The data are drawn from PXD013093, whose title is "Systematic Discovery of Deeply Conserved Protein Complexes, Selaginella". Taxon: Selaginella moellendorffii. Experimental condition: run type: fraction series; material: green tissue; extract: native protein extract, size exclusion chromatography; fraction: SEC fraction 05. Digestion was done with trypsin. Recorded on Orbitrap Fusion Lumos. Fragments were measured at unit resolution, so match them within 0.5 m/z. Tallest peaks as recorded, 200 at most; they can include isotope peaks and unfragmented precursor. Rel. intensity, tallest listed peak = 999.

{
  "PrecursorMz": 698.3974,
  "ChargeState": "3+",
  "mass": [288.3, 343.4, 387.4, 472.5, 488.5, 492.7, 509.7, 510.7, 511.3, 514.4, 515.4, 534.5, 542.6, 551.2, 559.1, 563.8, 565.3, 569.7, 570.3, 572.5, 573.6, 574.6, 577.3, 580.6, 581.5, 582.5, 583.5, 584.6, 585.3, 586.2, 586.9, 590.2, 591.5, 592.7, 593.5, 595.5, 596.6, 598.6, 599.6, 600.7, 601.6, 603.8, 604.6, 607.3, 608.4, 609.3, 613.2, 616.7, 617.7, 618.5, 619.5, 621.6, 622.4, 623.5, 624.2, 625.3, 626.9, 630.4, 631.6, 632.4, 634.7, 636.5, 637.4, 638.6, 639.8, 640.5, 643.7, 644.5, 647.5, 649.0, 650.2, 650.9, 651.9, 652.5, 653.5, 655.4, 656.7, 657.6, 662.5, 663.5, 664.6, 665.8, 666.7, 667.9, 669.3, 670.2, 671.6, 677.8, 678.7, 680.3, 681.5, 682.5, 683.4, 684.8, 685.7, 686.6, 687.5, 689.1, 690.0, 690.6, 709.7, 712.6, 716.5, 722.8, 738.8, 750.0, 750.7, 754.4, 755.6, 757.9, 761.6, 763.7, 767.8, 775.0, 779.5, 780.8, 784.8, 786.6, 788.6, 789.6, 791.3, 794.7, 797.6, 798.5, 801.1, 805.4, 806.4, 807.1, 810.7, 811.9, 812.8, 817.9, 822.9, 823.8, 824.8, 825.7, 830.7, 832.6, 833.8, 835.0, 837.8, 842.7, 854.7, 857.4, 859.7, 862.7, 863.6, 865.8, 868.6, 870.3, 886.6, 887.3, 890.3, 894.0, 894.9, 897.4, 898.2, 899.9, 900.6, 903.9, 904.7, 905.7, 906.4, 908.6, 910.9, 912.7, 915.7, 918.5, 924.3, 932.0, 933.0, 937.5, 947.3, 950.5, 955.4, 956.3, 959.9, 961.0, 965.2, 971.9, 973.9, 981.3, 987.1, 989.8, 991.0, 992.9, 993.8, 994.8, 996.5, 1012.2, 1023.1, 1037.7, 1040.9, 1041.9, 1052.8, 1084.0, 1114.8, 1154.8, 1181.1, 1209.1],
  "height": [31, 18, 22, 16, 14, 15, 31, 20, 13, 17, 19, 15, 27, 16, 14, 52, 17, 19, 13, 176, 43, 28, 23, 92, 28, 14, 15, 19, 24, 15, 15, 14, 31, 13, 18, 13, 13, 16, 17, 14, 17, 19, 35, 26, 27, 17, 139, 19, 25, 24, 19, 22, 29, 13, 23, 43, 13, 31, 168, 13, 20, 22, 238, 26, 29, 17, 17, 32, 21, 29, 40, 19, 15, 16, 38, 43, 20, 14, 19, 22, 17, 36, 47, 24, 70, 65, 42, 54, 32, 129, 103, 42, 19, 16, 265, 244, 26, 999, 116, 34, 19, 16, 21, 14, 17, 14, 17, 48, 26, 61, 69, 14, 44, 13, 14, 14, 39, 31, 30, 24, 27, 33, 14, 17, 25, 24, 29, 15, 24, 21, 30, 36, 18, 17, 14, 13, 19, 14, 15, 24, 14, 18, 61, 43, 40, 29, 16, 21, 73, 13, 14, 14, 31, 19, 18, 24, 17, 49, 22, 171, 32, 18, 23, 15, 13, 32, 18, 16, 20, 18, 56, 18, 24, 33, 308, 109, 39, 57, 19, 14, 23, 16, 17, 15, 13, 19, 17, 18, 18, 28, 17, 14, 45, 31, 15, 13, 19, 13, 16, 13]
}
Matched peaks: [(387.4, "y3 +VLR"), (572.5, "y5 +GQ"), (685.7, "y6 +L"), (912.7, "y8 +QV"), (955.4, "y18++"), (580.6, "b6"), (903.9, "b18++"), (573.6, "y5 isotope"), (581.5, "b6 isotope")]
Proposed sequence: AIPVQAIESTGNQVLGQVLR - almost certain
Molecular formula: C91H157N27O29 | Calculated mass: 2092.1641 Da | Mass error: +3.0 ppm | Bonds covered: 7 of 19 | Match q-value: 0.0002 | Neutral mass: 2092.170 Da | Order not shown by the fragments: A1-I2, P3-A6, I7-N12, Q13-V14, G16-Q17, L19-R20